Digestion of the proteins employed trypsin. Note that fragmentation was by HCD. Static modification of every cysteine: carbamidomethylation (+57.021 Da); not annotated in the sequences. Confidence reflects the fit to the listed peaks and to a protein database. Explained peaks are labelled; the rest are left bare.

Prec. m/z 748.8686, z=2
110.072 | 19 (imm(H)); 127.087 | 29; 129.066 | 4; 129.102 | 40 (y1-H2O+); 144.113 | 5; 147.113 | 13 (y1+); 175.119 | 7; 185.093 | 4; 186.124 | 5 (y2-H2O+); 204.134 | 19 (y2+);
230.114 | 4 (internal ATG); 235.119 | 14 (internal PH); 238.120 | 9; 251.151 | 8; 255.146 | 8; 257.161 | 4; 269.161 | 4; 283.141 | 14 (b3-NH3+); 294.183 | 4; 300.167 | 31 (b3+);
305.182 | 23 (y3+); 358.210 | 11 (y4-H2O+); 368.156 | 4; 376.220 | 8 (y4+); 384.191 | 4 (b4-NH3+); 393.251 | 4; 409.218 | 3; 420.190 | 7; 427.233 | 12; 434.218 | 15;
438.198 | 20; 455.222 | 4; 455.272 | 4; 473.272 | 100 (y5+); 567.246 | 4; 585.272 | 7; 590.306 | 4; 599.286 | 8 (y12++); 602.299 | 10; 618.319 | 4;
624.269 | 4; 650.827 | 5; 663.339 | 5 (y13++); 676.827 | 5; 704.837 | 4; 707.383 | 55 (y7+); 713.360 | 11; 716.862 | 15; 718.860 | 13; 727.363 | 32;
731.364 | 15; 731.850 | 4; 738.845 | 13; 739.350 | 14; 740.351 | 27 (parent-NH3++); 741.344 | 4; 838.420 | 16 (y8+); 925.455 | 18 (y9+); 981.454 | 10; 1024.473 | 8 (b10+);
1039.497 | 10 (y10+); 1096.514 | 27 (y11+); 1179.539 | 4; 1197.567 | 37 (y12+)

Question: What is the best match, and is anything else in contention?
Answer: [+43.0058]-AGKTGNSMPHPATGK, 99%

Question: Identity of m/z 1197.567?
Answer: m/z 1197.567 is labelled y12+, which refers to the last 12 residues (TGNSMPHPATGK), charge 1+.

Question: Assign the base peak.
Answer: m/z 473.272 is labelled y5+, which refers to the last 5 residues (PATGK), charge 1+.